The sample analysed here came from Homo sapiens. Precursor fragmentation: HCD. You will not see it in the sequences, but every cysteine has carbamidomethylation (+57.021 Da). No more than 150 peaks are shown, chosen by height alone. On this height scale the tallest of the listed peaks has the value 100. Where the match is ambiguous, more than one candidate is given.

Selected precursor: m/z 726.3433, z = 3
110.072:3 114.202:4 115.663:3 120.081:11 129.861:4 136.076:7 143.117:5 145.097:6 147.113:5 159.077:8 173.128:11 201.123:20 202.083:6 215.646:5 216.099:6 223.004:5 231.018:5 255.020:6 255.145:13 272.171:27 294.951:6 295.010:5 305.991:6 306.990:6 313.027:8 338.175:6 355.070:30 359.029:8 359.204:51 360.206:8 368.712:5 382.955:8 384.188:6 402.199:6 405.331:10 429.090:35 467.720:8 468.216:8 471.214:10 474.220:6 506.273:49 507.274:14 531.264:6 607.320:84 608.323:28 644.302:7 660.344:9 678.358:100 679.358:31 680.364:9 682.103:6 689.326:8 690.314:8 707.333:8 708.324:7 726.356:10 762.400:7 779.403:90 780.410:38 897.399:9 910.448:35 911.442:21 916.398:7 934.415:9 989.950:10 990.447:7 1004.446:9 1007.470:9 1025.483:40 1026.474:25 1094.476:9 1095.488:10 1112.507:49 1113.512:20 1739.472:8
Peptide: VTNSFSASTGLSDMTATFSPR, probability 99%
Modified residues: none | Chemical formula: C92H145N25O34S | Monoisotopic mass: 2176.0106 Da | Precursor error: -1.2 ppm | Intensity explained: 68% | Taxon: Homo sapiens | Order taken from the database: V1-T2, N3-S4, F5-A7, S8-L11, P20-R21
Peak identities: {"120.081": "Imm-F", "159.077": "int. SA", "173.128": "a_2", "201.123": "b_2", "202.083": "int. NS", "216.099": "int. TN", "255.145": "y_2-NH3", "272.171": "y_2", "359.204": "y_3", "360.206": "y_3 M+1", "384.188": "b_4-H2O", "402.199": "b_4", "506.273": "y_4", "507.274": "y_4 M+1", "607.320": "y_5", "608.323": "y_5 M+1", "660.344": "y_6-H2O", "678.358": "y_6", "679.358": "y_6 M+1", "680.364": "y_6 M+2", "689.326": "b_7-H2O", "690.314": "b_7-NH3", "707.333": "b_7", "779.403": "y_7", "780.410": "y_7 M+1", "910.448": "y_8", "1007.470": "y_9-H2O", "1025.483": "y_9", "1095.488": "y_10-NH3", "1112.507": "y_10", "1113.512": "y_10 M+1"}